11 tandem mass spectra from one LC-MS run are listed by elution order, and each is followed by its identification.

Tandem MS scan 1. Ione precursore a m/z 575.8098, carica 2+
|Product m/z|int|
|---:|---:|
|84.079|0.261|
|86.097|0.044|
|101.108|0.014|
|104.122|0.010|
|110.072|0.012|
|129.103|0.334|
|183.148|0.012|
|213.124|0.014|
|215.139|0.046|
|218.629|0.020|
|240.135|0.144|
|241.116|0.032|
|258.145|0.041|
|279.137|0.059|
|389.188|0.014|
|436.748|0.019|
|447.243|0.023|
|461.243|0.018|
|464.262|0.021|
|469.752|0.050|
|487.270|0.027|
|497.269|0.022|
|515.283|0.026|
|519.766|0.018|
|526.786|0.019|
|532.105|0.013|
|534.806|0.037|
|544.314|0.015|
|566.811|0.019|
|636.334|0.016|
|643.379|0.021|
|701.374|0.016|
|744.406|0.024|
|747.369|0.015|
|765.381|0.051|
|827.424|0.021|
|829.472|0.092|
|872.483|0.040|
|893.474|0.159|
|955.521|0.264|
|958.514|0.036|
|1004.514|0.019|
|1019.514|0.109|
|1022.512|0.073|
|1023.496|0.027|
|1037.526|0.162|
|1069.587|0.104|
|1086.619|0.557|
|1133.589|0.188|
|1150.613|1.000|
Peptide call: KEKEKTQM[Oxidation]I - 99%
PTMs: oxidation on M8
Chemical formula: C48H87N13O17S
Theoretical neutral mass: 1149.6064 Da
Intensity explained: 61%
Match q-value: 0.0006
Precursor neutral mass: 1149.605 Da
Peak identities: {"279.137": "y2+ +M[Oxidation]I", "636.334": "y5+ +KTQ", "765.381": "y6+ +E", "893.474": "y7+ +K", "447.243": "y7++", "1022.512": "y8+ +E", "258.145": "b2+ +KE", "515.283": "b4+ +KE", "643.379": "b5+ +K", "872.483": "b7+ +TQ", "436.748": "b7++", "1019.514": "b8+ +M[Oxidation]", "215.139": "y2-CH4SO+", "389.188": "y3-H2O+", "747.369": "y6-H2O+", "829.472": "y7-CH4SO+", "958.514": "y8-CH4SO+", "1004.514": "y8-H2O+", "240.135": "b2-H2O+", "241.116": "b2-NH3+", "497.269": "b4-H2O+", "955.521": "b8-CH4SO+", "101.108": "a1+", "566.811": "precursor-H2O++", "1150.613": "precursor+", "84.079": "imm K-NH3", "86.097": "imm L/I"}

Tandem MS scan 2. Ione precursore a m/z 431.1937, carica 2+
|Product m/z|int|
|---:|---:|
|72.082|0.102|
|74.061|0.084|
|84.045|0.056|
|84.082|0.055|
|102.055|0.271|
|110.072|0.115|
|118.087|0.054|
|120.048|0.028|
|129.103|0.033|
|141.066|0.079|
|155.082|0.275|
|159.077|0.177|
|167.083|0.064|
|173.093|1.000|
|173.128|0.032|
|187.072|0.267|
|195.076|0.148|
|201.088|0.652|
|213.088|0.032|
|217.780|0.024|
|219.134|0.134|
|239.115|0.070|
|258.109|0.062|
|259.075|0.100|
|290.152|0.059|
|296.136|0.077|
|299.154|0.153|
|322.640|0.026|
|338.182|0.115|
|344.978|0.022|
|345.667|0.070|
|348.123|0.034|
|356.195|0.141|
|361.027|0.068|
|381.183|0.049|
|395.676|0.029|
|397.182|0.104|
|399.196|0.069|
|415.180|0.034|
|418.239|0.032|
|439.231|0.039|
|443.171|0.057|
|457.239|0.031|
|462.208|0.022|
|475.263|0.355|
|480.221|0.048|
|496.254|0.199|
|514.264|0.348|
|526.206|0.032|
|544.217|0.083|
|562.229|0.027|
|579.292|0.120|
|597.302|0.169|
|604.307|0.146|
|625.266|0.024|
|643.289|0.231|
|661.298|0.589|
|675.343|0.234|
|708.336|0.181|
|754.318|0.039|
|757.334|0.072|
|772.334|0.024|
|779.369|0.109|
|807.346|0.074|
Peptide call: AEM[Oxidation]GTHTV - 99%
PTMs: oxidation on M3
Chemical formula: C34H56N10O14S
Theoretical neutral mass: 860.3698 Da
Intensity explained: 61%
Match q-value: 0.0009
Precursor neutral mass: 860.373 Da
Peak identities: {"118.087": "y1+ +V", "219.134": "y2+ +T", "356.195": "y3+ +H", "457.239": "y4+ +T", "514.264": "y5+ +G", "661.298": "y6+ +M[Oxidation]", "395.676": "y7++ +E", "201.088": "b2+ +AE", "348.123": "b3+ +M[Oxidation]", "338.182": "y3-H2O+", "439.231": "y4-H2O+", "496.254": "y5-H2O+", "597.302": "y6-CH4SO+", "643.289": "y6-H2O+", "772.334": "y7-H2O+", "173.093": "a2+", "399.196": "precursor-CH4SO++", "141.066": "int GT-H2O", "159.077": "int GT", "239.115": "int TH", "296.136": "int GTH", "397.182": "int GTHT", "443.171": "int M[Oxidation]GTH", "72.082": "imm V", "74.061": "imm T", "84.045": "imm E-H2O", "102.055": "imm E", "110.072": "imm H"}

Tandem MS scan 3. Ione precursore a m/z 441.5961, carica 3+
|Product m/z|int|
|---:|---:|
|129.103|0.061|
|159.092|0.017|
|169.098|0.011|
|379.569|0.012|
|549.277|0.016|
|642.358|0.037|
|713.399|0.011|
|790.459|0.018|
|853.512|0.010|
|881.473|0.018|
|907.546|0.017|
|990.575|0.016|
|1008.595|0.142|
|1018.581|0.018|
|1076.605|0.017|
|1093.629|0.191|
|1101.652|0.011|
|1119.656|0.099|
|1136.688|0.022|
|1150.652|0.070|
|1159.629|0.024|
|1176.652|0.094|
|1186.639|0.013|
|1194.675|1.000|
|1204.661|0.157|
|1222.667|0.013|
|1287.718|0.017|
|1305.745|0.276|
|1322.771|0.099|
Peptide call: KTFRLKTRSW - 90%
PTMs: none
Chemical formula: C61H99N19O14
Theoretical neutral mass: 1321.7619 Da
Intensity explained: 58%
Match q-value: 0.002
Precursor neutral mass: 1321.766 Da
Peak identities: {"549.277": "y4+", "790.459": "y6+ +LK", "1093.629": "y8+ +FR", "1194.675": "y9+ +T", "1076.605": "y8-NH3+", "1176.652": "y9-H2O+", "1101.652": "b9-NH3+", "1322.771": "precursor+", "159.092": "imm W"}

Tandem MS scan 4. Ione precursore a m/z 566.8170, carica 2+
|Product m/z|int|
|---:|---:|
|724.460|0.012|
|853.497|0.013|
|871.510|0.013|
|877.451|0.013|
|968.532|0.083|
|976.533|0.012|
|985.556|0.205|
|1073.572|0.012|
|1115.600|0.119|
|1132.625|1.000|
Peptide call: RVVNVRENF - 85% / other - 15%
PTMs: none
Chemical formula: C49H81N17O14
Theoretical neutral mass: 1131.6149 Da
Intensity explained: 71%
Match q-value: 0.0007
Precursor neutral mass: 1131.619 Da
Peak identities: {"877.451": "y7+", "976.533": "y8+ +V", "724.460": "b6+", "853.497": "b7+ +E", "1132.625": "precursor+"}

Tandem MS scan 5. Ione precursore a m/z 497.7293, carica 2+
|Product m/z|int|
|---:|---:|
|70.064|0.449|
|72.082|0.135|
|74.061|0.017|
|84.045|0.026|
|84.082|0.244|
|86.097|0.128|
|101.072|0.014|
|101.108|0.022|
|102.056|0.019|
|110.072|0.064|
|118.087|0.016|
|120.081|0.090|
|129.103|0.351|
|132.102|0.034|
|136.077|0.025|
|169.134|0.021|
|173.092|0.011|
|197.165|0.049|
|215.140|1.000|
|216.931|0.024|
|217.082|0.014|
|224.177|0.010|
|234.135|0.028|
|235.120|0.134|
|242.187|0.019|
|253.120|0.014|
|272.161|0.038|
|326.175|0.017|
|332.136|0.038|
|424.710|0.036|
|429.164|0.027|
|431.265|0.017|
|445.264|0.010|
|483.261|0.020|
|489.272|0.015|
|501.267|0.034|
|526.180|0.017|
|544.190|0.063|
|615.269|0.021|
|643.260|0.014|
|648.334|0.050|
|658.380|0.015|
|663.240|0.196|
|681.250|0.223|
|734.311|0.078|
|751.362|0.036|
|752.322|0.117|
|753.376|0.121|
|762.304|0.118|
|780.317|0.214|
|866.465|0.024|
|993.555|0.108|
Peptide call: HPDTDDVPV - 99%
PTMs: none
Chemical formula: C42H63N11O17
Theoretical neutral mass: 993.4403 Da
Intensity explained: 61%
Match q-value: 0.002
Precursor neutral mass: 993.444 Da
Peak identities: {"118.087": "y1+ +V", "215.140": "y2+ +P", "235.120": "b2+ +HP", "681.250": "b6+", "780.317": "b7+ +V", "332.136": "b3-H2O+", "663.240": "b6-H2O+", "762.304": "b7-H2O+", "752.322": "a7+", "217.082": "int DT", "429.164": "int PDTD", "544.190": "int PDTDD", "643.260": "int PDTDDV", "70.064": "imm P", "72.082": "imm V", "74.061": "imm T", "110.072": "imm H"}

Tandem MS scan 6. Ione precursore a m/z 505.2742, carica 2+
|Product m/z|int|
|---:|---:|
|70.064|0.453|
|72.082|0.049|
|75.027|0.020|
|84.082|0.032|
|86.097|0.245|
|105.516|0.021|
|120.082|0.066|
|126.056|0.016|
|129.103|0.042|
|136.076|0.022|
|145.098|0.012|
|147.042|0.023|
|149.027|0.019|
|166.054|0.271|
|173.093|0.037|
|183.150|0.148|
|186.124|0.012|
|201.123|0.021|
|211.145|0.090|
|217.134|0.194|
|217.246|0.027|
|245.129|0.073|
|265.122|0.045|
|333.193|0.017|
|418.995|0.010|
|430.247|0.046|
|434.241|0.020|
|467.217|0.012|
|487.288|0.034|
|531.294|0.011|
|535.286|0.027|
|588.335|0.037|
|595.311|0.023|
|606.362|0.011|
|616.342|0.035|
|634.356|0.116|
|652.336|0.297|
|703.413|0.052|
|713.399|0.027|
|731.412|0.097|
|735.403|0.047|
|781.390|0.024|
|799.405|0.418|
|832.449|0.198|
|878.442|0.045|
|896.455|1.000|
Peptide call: LPFGKTTVM[Oxidation] - 99%
PTMs: oxidation on M9
Chemical formula: C46H76N10O13S
Theoretical neutral mass: 1008.5314 Da
Intensity explained: 81%
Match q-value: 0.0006
Precursor neutral mass: 1008.534 Da
Peak identities: {"166.054": "y1+ +M[Oxidation]", "265.122": "y2+ +V", "467.217": "y4+ +TT", "595.311": "y5+ +K", "652.336": "y6+ +G", "799.405": "y7+ +F", "896.455": "y8+ +P", "211.145": "b2+ +LP", "201.123": "y2-CH4SO+", "588.335": "y6-CH4SO+", "735.403": "y7-CH4SO+", "781.390": "y7-H2O+", "878.442": "y8-H2O+", "183.150": "a2+", "186.124": "int GK", "217.134": "int PF-CO", "245.129": "int PF", "333.193": "int FGK", "430.247": "int PFGK", "434.241": "int FGKT", "531.294": "int PFGKT", "70.064": "imm P", "72.082": "imm V", "84.082": "imm K-NH3", "86.097": "imm L/I", "120.082": "imm F"}

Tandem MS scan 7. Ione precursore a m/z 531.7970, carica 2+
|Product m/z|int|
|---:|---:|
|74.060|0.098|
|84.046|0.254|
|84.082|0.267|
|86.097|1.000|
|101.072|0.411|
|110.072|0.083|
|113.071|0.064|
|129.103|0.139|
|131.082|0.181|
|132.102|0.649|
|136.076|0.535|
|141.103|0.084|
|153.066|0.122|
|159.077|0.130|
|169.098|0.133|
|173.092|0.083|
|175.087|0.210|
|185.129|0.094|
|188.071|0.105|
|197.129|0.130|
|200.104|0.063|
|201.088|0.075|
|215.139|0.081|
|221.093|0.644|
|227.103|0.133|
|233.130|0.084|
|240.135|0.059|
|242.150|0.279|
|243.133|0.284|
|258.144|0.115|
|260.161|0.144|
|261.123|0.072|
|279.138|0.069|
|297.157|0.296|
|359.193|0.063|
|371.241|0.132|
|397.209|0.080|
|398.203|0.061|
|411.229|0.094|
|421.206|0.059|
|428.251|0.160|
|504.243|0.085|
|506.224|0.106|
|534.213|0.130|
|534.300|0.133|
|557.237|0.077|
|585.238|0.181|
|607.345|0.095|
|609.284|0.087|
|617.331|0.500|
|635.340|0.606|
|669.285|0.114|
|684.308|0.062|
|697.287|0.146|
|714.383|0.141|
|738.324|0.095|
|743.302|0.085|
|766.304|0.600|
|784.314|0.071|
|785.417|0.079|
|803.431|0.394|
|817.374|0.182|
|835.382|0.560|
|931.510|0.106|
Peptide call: KEYITPAQI - 99%
PTMs: none
Chemical formula: C49H79N11O15
Theoretical neutral mass: 1061.5757 Da
Intensity explained: 53%
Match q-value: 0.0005
Precursor neutral mass: 1061.579 Da
Peak identities: {"132.102": "y1+ +I", "260.161": "y2+ +Q", "428.251": "y4+ +PA", "258.144": "b2+ +KE", "421.206": "b3+ +Y", "635.340": "b5+ +IT", "803.431": "b7+ +PA", "242.150": "y2-H2O+", "243.133": "y2-NH3+", "411.229": "y4-NH3+", "240.135": "b2-H2O+", "617.331": "b5-H2O+", "714.383": "b6-H2O+", "785.417": "b7-H2O+", "607.345": "a5+", "297.157": "int PAQ", "398.203": "int TPAQ", "74.060": "imm T", "84.046": "imm E-H2O", "84.082": "imm K-NH3", "86.097": "imm L/I", "101.072": "imm Q", "136.076": "imm Y"}

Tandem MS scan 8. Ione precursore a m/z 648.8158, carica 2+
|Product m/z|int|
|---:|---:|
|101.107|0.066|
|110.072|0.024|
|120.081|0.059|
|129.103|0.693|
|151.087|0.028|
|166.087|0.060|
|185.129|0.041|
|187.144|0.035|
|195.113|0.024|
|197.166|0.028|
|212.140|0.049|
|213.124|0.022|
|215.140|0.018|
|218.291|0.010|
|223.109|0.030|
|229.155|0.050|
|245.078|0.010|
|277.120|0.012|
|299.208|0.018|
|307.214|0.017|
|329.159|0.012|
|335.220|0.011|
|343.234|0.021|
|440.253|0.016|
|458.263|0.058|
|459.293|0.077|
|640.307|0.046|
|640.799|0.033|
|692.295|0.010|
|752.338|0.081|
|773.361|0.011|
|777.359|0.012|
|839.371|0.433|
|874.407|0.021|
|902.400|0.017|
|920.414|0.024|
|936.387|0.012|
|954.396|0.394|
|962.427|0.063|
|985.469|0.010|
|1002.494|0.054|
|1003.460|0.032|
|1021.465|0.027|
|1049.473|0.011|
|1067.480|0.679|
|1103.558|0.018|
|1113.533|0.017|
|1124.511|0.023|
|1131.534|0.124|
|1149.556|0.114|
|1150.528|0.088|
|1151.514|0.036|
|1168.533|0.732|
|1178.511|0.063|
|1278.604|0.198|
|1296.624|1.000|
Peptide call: KTLDSWRDEF - 99%
PTMs: none
Chemical formula: C58H85N15O19
Theoretical neutral mass: 1295.6146 Da
Intensity explained: 71%
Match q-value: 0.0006
Precursor neutral mass: 1295.617 Da
Peak identities: {"166.087": "y1+ +F", "752.338": "y5+", "839.371": "y6+ +S", "954.396": "y7+ +D", "1067.480": "y8+ +L", "1168.533": "y9+ +T", "343.234": "b3+ +KTL", "458.263": "b4+ +D", "1002.494": "b8+", "1131.534": "b9+ +E", "277.120": "y2-H2O+", "936.387": "y7-H2O+", "1049.473": "y8-H2O+", "1150.528": "y9-H2O+", "1151.514": "y9-NH3+", "212.140": "b2-H2O+", "213.124": "b2-NH3+", "440.253": "b4-H2O+", "985.469": "b8-NH3+", "1113.533": "b9-H2O+", "101.107": "a1+", "640.307": "precursor-NH3++", "1296.624": "precursor+", "187.144": "int TL-CO", "215.140": "int TL", "245.078": "int DE", "120.081": "imm F"}

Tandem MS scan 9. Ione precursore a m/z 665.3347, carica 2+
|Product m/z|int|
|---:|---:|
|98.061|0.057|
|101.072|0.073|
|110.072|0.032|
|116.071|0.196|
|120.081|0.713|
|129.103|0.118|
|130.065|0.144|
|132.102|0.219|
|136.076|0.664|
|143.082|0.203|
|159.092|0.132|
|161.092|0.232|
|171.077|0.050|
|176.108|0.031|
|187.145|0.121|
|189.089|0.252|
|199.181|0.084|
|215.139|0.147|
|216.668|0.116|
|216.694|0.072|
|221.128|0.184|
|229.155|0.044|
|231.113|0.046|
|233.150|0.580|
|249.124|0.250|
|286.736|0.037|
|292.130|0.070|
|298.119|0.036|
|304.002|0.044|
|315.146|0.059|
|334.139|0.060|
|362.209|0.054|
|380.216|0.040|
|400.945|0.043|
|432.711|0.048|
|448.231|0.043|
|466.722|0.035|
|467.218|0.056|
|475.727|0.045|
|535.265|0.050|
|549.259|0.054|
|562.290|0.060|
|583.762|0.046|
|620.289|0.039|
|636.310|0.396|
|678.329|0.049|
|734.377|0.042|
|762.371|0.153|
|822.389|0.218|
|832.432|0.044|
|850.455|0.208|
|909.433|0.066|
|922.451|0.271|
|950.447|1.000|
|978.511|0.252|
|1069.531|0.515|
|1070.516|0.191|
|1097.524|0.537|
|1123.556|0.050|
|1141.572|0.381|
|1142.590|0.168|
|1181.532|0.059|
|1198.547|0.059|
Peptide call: STYQRWQFTL - 99%
PTMs: none
Chemical formula: C62H88N16O17
Theoretical neutral mass: 1328.6513 Da
Intensity explained: 73%
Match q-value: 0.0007
Precursor neutral mass: 1328.655 Da
Peak identities: {"132.102": "y1+ +L", "233.150": "y2+ +T", "380.216": "y3+ +F", "850.455": "y6+ +RWQ", "978.511": "y7+ +Q", "1141.572": "y8+ +Y", "189.089": "b2+ +ST", "636.310": "b5+ +YQR", "822.389": "b6+ +W", "950.447": "b7+ +Q", "475.727": "b7++", "1097.524": "b8+ +F", "549.259": "b8++", "1198.547": "b9+ +T", "215.139": "y2-H2O+", "362.209": "y3-H2O+", "832.432": "y6-H2O+", "1123.556": "y8-H2O+", "562.290": "y8-H2O++", "171.077": "b2-H2O+", "334.139": "b3-H2O+", "466.722": "b7-H2O++", "467.218": "b7-NH3++", "1181.532": "b9-NH3+", "161.092": "a2+", "922.451": "a7+", "221.128": "int FT-CO", "231.113": "int FT-H2O", "249.124": "int FT", "292.130": "int YQ", "315.146": "int WQ", "448.231": "int YQR", "101.072": "imm Q", "120.081": "imm F", "136.076": "imm Y", "159.092": "imm W"}

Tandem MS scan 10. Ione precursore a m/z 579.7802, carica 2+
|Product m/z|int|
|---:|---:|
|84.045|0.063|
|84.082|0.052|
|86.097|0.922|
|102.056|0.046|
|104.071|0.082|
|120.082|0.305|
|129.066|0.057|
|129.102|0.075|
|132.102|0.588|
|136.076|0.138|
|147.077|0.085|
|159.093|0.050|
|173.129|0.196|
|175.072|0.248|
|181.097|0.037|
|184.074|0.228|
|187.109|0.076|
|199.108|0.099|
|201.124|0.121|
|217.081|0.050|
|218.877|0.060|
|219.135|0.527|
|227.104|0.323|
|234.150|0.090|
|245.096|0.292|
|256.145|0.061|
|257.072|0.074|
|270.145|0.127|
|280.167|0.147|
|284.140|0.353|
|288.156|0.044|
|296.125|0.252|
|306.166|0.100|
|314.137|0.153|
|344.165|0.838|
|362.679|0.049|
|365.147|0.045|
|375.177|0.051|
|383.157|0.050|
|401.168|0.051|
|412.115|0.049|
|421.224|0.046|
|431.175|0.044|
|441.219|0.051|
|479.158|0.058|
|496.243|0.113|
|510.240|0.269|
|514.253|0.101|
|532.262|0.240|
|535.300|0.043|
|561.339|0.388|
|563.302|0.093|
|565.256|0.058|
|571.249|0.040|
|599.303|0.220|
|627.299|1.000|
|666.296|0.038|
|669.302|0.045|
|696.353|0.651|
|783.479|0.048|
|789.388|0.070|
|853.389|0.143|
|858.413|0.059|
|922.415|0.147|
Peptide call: M[Oxidation]PVPWPESSL - 99%
PTMs: oxidation on M1
Chemical formula: C53H79N11O16S
Theoretical neutral mass: 1157.5427 Da
Intensity explained: 69%
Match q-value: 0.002
Precursor neutral mass: 1157.546 Da
Peak identities: {"132.102": "y1+ +L", "219.135": "y2+ +S", "306.166": "y3+ +S", "532.262": "y5+ +PE", "245.096": "b2+ +M[Oxidation]P", "344.165": "b3+ +V", "441.219": "b4+ +P", "627.299": "b5+ +W", "853.389": "b7+ +PE", "201.124": "y2-H2O+", "288.156": "y3-H2O+", "514.253": "y5-H2O+", "181.097": "b2-CH4SO+", "280.167": "b3-CH4SO+", "563.302": "b5-CH4SO+", "922.415": "b8-H2O+", "599.303": "a5+", "147.077": "int SS-CO", "175.072": "int SS", "199.108": "int PE-CO", "217.081": "int ES", "227.104": "int PE", "256.145": "int PW-CO", "284.140": "int PW", "296.125": "int PES-H2O", "314.137": "int PES", "401.168": "int PESS", "510.240": "int PWPE", "84.045": "imm E-H2O", "86.097": "imm L/I", "102.056": "imm E", "159.093": "imm W"}

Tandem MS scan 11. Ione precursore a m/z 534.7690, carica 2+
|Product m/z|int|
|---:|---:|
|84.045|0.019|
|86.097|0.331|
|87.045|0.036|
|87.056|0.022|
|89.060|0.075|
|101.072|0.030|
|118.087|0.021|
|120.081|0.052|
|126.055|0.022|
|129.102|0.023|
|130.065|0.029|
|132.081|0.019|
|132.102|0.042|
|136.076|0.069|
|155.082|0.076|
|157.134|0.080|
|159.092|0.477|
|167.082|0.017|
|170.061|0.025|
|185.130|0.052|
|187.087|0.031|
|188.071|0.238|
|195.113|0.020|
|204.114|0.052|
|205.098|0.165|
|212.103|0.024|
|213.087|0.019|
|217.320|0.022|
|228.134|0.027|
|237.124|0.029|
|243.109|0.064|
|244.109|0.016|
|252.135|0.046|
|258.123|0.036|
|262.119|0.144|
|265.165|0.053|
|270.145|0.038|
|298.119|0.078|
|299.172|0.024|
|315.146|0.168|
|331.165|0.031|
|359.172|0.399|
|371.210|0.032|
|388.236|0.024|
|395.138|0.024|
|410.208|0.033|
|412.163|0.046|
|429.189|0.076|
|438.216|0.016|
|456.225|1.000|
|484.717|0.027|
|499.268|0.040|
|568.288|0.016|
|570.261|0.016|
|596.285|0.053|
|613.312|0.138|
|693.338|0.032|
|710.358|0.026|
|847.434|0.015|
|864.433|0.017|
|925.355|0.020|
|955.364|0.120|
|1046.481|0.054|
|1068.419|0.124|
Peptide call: LAWQNPPGW - 99%
PTMs: none
Chemical formula: C52H69N13O12
Theoretical neutral mass: 1067.5189 Da
Intensity explained: 70%
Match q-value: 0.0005
Precursor neutral mass: 1067.523 Da
Peak identities: {"205.098": "y1+ +W", "262.119": "y2+ +G", "359.172": "y3+ +P", "456.225": "y4+ +P", "185.130": "b2+ +LA", "371.210": "b3+ +W", "499.268": "b4+ +Q", "613.312": "b5+ +N", "710.358": "b6+ +P", "864.433": "b8+ +PG", "187.087": "y1-H2O+", "244.109": "y2-H2O+", "438.216": "y4-H2O+", "596.285": "b5-NH3+", "693.338": "b6-NH3+", "157.134": "a2+", "155.082": "int PG", "195.113": "int PP", "212.103": "int NP", "243.109": "int QN", "252.135": "int PPG", "258.123": "int AW", "315.146": "int WQ", "429.189": "int WQN", "84.045": "imm Q-NH3", "86.097": "imm L/I", "87.056": "imm N", "101.072": "imm Q", "159.092": "imm W"}

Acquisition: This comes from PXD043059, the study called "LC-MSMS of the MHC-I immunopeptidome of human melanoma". Sample organism: Homo sapiens. The sample: extract: MHC class I immunoprecipitated peptides. Digestion protocol: none (no protease). What were the spectra measured on? orbitrap.